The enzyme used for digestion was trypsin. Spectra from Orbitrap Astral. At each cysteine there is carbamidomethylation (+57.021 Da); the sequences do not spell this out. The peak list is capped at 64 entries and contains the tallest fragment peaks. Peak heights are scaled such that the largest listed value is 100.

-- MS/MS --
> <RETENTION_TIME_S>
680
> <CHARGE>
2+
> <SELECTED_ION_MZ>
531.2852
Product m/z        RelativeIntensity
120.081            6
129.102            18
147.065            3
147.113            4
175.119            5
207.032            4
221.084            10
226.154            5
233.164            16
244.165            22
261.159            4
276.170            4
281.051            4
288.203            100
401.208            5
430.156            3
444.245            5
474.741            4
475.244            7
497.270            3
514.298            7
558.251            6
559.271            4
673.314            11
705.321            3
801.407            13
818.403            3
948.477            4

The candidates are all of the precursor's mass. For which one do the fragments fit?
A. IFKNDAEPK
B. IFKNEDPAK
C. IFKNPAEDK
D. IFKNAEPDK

A, i.e. IFKNDAEPK.

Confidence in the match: 99%
Ion assignments: 120.081 = imm F; 129.102 = y1-H2O; 147.113 = y1; 226.154 = y2-H2O; 233.164 = a2; 244.165 = y2; 261.159 = b2; 401.208 = y7++; 430.156 = internal-NDAE; 444.245 = y4; 474.741 = y8++; 559.271 = y5; 673.314 = y6; 801.407 = y7; 818.403 = b7; 948.477 = y8